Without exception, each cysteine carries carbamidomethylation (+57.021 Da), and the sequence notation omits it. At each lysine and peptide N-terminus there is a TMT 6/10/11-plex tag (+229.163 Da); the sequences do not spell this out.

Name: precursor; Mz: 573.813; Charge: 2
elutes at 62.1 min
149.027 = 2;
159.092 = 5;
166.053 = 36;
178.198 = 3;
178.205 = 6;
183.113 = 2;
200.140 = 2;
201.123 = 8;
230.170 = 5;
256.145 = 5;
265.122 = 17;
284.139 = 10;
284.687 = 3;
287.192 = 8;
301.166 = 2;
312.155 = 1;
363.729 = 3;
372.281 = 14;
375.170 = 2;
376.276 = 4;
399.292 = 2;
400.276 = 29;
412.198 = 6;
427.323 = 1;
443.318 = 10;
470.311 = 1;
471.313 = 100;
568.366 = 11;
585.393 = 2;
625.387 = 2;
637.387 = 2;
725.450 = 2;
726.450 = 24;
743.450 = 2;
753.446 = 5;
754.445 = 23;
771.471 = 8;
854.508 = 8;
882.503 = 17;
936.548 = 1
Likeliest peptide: GIAPWQVM(ox)
P(correct): 0.99
Alternative assignments: none found
Explained intensity: 85%; Bonds covered: 7 of 7; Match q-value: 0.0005; Source protein: Prothrombin (F2, P19221); Residues: 370-377; Measured neutral mass: 1145.611 Da; Cleavage: one end was not made by the enzyme
Marked peaks:
y1: 166.053
y2: 265.122
b1: 287.192
b2: 400.276
b3: 471.313
b4: 568.366
b5: 754.445
b6: 882.503
y2-CH4SO: 201.123
y3-H2O: 375.170
a2: 372.281
a3: 443.318
a5: 726.450
a6: 854.508
PW-CO internal: 256.145
PW internal: 284.139
PWQ internal: 412.198
W immonium: 159.092
intact tag: 230.170

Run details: Source organism: Mus musculus. Conditions of this sample: run type: fraction series; material: liver; genotype: Hlcs floxed; time: 24 h fasted; tmt mix: eGFP-injected control and iCre-injected Hlcs liver knockout; fraction: 6. Proteins were proteolysed with trypsin. MS/MS on Orbitrap Fusion Lumos, fragmentation by HCD.